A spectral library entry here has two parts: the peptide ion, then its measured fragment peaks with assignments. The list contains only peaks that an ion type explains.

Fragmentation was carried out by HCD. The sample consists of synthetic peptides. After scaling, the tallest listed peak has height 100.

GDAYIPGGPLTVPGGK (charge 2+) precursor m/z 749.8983
136.076=84 imm Y; 155.082=7 int. PG; 173.056=6 b2; 204.135=7 y2; 207.113=19 int. AY-CO; 212.103=13 int. PGG; 216.098=9 a3; 226.082=4 b3-H2O; 235.108=12 int. AY; 244.093=95 b3
249.160=11 int. YI-CO; 261.155=10 y3; 268.165=4 int. IPG; 277.155=4 int. YI; 309.155=5 int. PGGP; 311.172=4 int. VPGG; 340.198=6 y4-H2O; 358.208=100 y4; 379.161=57 a4; 407.156=35 b4
422.239=47 int. PGGPL; 457.277=16 y5; 490.282=16 y11^2; 492.246=13 a5; 520.240=4 b5; 523.288=26 int. PGGPLT; 558.326=11 y6; 768.462=7 y8; 825.483=7 y9; 882.505=9 y10
979.556=61 y11
Probability correct: 99%

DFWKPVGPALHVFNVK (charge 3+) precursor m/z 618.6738
110.071=20 imm H; 120.081=7 imm F; 129.102=43 y1-H2O; 130.086=12 y1-NH3; 147.113=21 y1; 159.092=100 imm W; 169.134=19 int. PV-CO; 197.129=10 int. PV; 235.107=40 a2; 246.181=8 y2
254.150=10 y4^2; 263.102=13 b2; 315.180=24 int. WK; 360.224=7 y3; 372.213=25 y6^2; 428.753=7 y7^2; 449.182=11 b3; 498.244=5 int. HVFN; 507.290=23 y4; 512.801=9 y9^2
531.308=5 y14^3; 535.321=6 int. PVGPAL; 541.310=46 y10^2; 590.846=12 y11^2; 606.361=30 y5; 624.834=8 b11^2; 639.371=99 y12^2; 674.369=9 b12^2; 703.419=26 y13^2; 703.921=26 y13^2 isotope
743.419=30 y6; 796.452=5 y14^2; 796.951=6 y14^2 isotope; 804.918=8 b14^2; 805.414=9 b14^2 isotope; 830.421=10 b7; 856.500=9 y7; 927.539=5 y8; 998.512=8 b9; 1024.584=12 y9
1081.615=23 y10; 1111.590=9 b10; 1277.740=8 y12
Probability correct: 99%

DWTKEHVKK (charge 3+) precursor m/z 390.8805
129.102=28 y1-H2O; 130.086=5 y1-NH3; 147.112=9 y1; 159.092=3 imm W; 274.118=44 a2; 275.208=3 y2; 284.103=9 b2-H2O; 302.114=14 b2; 352.538=14 y8^3; 374.276=5 y3
384.740=7 y6^2; 384.875=12 precursor-H2O^3; 426.259=14 y7-H2O^2; 435.264=100 y7^2; 511.336=4 y4; 519.795=3 y8-NH3^2; 528.306=4 y8^2; 528.808=5 y8^2 isotope; 622.368=5 y5-H2O; 640.378=11 y5
Probability correct: 99%

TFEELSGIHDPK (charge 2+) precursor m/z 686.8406
110.071=20 imm H; 120.081=22 imm F; 129.102=17 y1-H2O; 130.086=8 y1-NH3; 147.112=17 y1; 185.093=6 int. DP-CO; 201.124=8 int. LS; 213.087=6 int. DP; 215.139=24 int. EL-CO; 221.128=100 a2
223.156=4 int. IH-CO; 226.155=11 y2-H2O; 231.097=5 int. EE-CO; 243.132=19 int. EL; 244.166=40 y2; 249.123=31 b2; 251.151=6 int. IH; 253.092=27 int. HD; 258.147=6 int. LSG; 259.092=12 int. EE
277.118=9 int. FE; 360.151=4 b3-H2O; 368.197=5 y7-H2O^2; 378.168=8 b3; 423.198=10 int. GIHD; 478.234=5 y4-H2O; 496.252=11 y4; 507.210=5 b4; 666.353=8 y6; 753.387=18 y7
866.469=7 y8; 995.518=8 y9; 1124.553=6 y10
Probability correct: 99%